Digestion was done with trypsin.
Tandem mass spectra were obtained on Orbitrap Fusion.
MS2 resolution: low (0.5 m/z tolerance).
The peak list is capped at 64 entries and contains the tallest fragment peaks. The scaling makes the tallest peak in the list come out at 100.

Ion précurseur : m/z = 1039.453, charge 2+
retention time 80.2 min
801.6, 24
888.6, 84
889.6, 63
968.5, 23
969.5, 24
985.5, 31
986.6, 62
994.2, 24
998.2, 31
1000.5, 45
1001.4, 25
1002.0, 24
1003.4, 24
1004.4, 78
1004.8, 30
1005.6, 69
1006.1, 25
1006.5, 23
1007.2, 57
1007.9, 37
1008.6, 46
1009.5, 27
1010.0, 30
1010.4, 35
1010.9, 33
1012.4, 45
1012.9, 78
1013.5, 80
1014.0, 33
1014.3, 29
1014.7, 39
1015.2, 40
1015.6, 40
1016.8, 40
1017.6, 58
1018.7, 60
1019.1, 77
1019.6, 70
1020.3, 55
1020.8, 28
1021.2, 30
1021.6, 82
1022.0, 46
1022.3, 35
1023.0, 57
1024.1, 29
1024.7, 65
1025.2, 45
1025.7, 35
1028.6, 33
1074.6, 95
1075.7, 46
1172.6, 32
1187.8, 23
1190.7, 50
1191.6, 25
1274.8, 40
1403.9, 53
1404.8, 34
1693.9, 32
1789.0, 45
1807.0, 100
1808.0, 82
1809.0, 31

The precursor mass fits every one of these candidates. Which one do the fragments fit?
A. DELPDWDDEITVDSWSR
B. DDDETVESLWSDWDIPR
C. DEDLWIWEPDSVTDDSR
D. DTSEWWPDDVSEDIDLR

Choice B (DDDETVESLWSDWDIPR).

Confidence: 99%
Marked peaks: b15 at 1807.0 | y8 at 1074.6 | y7 at 888.6 | b15 isotope at 1808.0 | b9 at 1004.4 | y11 at 1403.9 | b10 at 1190.7 | y8 isotope at 1075.7 | y10 at 1274.8 | y11 isotope at 1404.8 | b14 at 1693.9 | b10 isotope at 1191.6 | y6 at 801.6 | y9 at 1187.8